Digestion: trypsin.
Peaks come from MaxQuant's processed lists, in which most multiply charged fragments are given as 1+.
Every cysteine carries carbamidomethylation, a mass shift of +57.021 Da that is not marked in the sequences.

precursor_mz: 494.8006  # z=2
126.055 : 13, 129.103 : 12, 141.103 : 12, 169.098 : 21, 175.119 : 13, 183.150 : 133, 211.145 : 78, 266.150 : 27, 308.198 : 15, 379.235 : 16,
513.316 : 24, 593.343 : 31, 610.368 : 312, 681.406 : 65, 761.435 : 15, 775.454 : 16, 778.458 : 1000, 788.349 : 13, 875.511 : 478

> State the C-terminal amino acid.
R, that is, arginine.

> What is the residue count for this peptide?
9 residues in total.

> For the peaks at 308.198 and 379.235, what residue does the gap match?
The interval measures 71.037 and matches alanine (A), residue mass 71.037.

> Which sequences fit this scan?
LPPAPPLQR
Estimated confidence: 99%

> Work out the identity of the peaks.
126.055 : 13 ?, 129.103 : 12 ?, 141.103 : 12 internal PA-CO, 169.098 : 21 internal PA, 175.119 : 13 y1, 183.150 : 133 a2, 211.145 : 78 b2, 266.150 : 27 internal PPA, 308.198 : 15 b3, 379.235 : 16 b4,
513.316 : 24 y4, 593.343 : 31 y5-NH3, 610.368 : 312 y5, 681.406 : 65 y6, 761.435 : 15 y7-NH3, 775.454 : 16 ?, 778.458 : 1000 y7, 788.349 : 13 ?, 875.511 : 478 y8